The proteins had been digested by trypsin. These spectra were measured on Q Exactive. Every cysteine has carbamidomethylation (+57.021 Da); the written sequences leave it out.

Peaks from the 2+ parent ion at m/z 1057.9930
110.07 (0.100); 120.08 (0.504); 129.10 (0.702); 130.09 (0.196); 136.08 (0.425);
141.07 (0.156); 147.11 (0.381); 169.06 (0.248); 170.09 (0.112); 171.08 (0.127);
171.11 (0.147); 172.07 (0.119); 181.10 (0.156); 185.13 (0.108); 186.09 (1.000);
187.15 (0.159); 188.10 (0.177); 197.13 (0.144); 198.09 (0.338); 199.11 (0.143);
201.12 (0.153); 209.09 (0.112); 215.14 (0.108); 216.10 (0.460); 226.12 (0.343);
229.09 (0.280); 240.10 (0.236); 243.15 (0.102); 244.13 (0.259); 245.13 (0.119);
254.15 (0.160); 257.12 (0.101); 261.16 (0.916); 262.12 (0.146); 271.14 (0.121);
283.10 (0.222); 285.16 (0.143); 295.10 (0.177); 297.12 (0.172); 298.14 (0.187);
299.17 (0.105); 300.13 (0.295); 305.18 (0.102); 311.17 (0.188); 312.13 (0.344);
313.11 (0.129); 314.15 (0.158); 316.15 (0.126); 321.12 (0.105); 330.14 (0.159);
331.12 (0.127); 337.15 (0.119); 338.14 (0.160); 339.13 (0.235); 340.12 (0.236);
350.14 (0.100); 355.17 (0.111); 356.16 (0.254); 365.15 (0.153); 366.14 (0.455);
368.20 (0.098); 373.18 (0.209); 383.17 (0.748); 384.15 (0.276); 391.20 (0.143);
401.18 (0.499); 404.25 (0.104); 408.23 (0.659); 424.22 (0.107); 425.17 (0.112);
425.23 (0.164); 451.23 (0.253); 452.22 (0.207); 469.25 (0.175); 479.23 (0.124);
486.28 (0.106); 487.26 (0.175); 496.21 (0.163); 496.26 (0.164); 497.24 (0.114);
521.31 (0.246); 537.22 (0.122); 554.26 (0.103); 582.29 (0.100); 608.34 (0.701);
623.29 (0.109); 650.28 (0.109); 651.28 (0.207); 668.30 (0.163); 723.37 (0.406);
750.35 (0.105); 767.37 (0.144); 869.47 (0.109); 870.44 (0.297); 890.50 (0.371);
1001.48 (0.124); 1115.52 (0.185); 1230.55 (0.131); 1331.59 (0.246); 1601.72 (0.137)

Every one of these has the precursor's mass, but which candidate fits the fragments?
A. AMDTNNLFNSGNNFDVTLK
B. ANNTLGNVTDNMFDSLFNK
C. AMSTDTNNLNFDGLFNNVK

Answer: B

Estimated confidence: 99%
Fragment assignments: 120.08 imm(F) | 129.10 y1-H2O | 130.09 y1-NH3 | 147.11 y1 | 169.06 b2-NH3 | 171.11 internal-LG | 172.07 internal-GN | 186.09 b2 | 187.15 internal-TL-CO | 188.10 internal-NT-CO | 197.13 internal-TL-H2O | 198.09 internal-NT-H2O | 201.12 internal-VT | 215.14 internal-TL | 216.10 internal-NT | 229.09 internal-NN | 244.13 y2-NH3 | 261.16 y2 | 262.12 internal-FN | 271.14 internal-GNV | 283.10 b3-NH3 | 285.16 internal-LGN | 298.14 internal-VTD-H2O | 300.13 b3 | 312.13 internal-NNT-H2O | 313.11 internal-TDN-H2O | 316.15 internal-VTD | 330.14 internal-NNT | 331.12 internal-TDN | 350.14 internal-FDS | 373.18 a4 | 383.17 b4-H2O | 384.15 b4-NH3 | 391.20 y3-NH3 | 401.18 b4 | 408.23 y3 | 496.26 b5-H2O | 497.24 b5-NH3 | 521.31 y4 | 554.26 b6-NH3 | 608.34 y5 | 668.30 b7-NH3 | 723.37 y6 | 767.37 b8-NH3 | 870.44 y7 | 1001.48 y8 | 1115.52 y9 | 1230.55 y10 | 1331.59 y11 | 1601.72 y14